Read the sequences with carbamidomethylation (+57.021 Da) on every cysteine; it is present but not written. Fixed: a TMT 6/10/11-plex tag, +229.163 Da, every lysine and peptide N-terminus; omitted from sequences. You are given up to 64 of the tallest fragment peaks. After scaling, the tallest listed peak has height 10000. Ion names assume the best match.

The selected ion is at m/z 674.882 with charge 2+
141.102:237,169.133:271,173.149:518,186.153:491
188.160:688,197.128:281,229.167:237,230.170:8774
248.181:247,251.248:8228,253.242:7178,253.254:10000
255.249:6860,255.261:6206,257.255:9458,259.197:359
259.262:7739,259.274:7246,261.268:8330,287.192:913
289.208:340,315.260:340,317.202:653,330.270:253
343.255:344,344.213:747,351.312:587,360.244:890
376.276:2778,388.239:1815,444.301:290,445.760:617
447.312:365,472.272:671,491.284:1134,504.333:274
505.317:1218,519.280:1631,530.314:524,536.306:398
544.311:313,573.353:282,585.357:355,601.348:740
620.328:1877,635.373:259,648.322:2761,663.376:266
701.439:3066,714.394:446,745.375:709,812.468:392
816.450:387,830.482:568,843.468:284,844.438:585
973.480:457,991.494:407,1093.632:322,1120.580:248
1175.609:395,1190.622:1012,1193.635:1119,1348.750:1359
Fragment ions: 230.170 (whole tag) | 259.197 (a1) | 287.192 (b1) | 360.244 (a2) | 376.276 (y1) | 388.239 (b2) | 491.284 (a3) | 505.317 (y2) | 519.280 (b3) | 620.328 (a4) | 648.322 (b4) | 701.439 (y4) | 745.375 (b5) | 812.468 (y5-18) | 816.450 (a6) | 830.482 (y5) | 844.438 (b6) | 973.480 (b7) | 1348.750 (prec)
Candidate: GTMEPVEK
Confidence in the match: secure
Mods: only the fixed ones
Calculated mass: 1347.7474 Da
Intensity explained: 27%
Bond coverage: 7 of 7
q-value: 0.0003
Precursor neutral mass: 1347.749 Da

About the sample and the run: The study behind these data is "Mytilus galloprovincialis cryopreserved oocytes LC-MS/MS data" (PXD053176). Material from Mytilus galloprovincialis was analysed. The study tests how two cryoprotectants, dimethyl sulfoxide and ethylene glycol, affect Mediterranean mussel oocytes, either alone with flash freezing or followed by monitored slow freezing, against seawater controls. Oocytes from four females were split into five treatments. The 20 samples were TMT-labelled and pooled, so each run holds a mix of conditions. Protein extraction, acetone precipitation, TCEP reduction, iodoacetamide alkylation, trypsin digestion, TMT10plex labelling, multiplexing and pre-fractionation into 8 fractions; LC-ESI-MS/MS on an LTQ Orbitrap Elite. Sample details: material: oocytes; multiplexed conditions: seawater control, DMSO 1.5 M, ethylene glycol 1.5 M, each cryoprotectant with flash freezing or monitored slow freezing; fraction: 4. Protease: trypsin. Instrument of acquisition: LTQ Orbitrap Elite.